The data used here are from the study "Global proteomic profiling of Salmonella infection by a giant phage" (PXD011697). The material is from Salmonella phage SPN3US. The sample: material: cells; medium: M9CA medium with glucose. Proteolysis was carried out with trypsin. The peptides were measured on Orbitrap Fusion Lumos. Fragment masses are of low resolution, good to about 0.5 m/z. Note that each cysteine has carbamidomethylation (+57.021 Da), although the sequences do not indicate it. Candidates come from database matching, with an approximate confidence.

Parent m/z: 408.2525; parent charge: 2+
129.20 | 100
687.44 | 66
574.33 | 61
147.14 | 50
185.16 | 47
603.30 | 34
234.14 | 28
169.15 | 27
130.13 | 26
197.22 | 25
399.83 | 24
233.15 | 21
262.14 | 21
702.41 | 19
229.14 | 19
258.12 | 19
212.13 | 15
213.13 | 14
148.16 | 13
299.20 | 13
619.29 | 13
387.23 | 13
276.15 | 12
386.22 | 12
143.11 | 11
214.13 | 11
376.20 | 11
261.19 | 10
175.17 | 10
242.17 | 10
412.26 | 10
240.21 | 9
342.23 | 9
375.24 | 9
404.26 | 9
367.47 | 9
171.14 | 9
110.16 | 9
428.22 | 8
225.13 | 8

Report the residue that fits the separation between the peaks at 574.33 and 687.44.
Here the gap is 113.11, a match for leucine or isoleucine (L/I) with its residue mass of 113.08.

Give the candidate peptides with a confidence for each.
1. KLGLQEK, firm, 99%

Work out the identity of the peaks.
129.20 [y1-H2O], 147.14 [y1], 225.13 [b2-NH3], 242.17 [b2], 258.12 [y2-H2O], 276.15 [y2], 299.20 [b3], 386.22 [y3-H2O], 387.23 [y3-NH3], 404.26 [y3], 412.26 [b4], 574.33 [y5], 687.44 [y6]

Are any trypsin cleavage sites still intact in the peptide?
n = 1; after K1.

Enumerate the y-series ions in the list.
y1, y2, y3, y5 and y6.

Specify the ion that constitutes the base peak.
mz=129.20; ion=y1-H2O; description=the last residue (K), charge 1+ after loss of water

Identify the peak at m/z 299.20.
The peak at m/z 299.20 is the ion b3, which here means the first 3 residues (KLG), charge 1+.